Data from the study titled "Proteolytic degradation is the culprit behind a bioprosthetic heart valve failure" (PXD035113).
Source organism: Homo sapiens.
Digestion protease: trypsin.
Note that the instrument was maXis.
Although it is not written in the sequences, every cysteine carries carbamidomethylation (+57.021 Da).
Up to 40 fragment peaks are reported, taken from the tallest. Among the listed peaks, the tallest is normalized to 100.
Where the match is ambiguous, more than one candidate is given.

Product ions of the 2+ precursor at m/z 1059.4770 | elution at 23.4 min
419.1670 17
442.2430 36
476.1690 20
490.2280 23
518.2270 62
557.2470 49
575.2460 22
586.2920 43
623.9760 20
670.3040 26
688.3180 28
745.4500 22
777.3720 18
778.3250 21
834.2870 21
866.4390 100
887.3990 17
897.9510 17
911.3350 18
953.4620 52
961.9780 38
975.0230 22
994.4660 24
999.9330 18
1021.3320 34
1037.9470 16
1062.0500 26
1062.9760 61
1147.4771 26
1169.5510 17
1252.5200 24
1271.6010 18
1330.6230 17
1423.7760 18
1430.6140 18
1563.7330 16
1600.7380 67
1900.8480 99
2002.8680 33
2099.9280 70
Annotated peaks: 670.30 y6, 866.44 y8, 953.46 y9, 1169.55 y11, 1430.61 y13, 1600.74 y15, 518.23 b5, 575.25 b6, 1252.52 b12, 999.93 b19++, 557.25 b6-H2O, 1147.48 b11-H2O, 490.23 a5
Top hit: MSAVEGICTSESPVIDHQGT, good, 90%
Modifications: only the fixed ones
Calculated mass: 2116.9405 Da
Mass error: -0.5 ppm
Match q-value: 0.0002
Organism: Homo sapiens
Termini: one end was not made by the enzyme
Order taken from the database: M1-E5, C8-T9, S10-E11, P13-V14, I15-G19